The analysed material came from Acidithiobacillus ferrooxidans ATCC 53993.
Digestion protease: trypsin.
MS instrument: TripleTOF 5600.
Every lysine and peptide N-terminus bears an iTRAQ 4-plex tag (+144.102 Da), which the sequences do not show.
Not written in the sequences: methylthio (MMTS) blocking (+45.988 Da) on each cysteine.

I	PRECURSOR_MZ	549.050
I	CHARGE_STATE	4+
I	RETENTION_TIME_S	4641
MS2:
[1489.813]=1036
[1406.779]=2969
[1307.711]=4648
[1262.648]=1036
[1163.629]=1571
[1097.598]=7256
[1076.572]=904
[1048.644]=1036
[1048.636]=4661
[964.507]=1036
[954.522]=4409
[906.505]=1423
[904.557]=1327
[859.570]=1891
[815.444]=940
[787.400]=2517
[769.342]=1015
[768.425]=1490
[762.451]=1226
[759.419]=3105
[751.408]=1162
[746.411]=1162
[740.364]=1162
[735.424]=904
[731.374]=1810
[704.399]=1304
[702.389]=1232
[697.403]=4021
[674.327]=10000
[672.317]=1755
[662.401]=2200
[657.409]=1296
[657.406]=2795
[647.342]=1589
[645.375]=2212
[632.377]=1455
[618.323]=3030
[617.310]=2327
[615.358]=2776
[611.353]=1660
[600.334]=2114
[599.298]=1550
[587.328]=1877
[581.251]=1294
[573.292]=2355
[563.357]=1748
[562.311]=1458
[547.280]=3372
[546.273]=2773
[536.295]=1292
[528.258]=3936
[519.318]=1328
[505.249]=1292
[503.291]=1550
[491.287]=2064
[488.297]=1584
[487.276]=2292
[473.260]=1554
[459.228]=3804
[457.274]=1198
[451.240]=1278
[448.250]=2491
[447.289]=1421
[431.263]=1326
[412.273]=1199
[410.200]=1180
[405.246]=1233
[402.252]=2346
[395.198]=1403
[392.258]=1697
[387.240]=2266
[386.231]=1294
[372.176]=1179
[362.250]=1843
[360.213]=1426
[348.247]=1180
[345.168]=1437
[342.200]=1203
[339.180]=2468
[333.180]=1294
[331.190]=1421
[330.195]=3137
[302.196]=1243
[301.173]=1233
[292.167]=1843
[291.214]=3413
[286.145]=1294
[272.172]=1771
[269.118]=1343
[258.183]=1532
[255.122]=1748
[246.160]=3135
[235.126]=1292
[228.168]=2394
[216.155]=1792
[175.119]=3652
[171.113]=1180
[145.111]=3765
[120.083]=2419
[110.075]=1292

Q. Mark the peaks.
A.
175.119 → y1 +R
402.252 → y3 +VQ
662.401 → y5 +LF
1048.636 → y8 +GGK
1307.711 → y11 +SGD
1406.779 → y12 +V
330.195 → b2 +GQ
459.228 → b3 +E
546.273 → b4 +S
617.310 → b5 +A
674.327 → b6 +G
787.400 → b7 +I
645.375 → y5-NH3
528.258 → b4-H2O
599.298 → b5-H2O
302.196 → a2
120.083 → F immonium
145.111 → cleaved tag

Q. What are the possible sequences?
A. {"GQESAGIVSGDGGKLFVQR": "99%"}

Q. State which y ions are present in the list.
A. y1, y3, y5, y8, y11 and y12.

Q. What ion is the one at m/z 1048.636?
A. For m/z 1048.636, the assignment is y8: the last 8 residues (GGKLFVQR), charge 1+.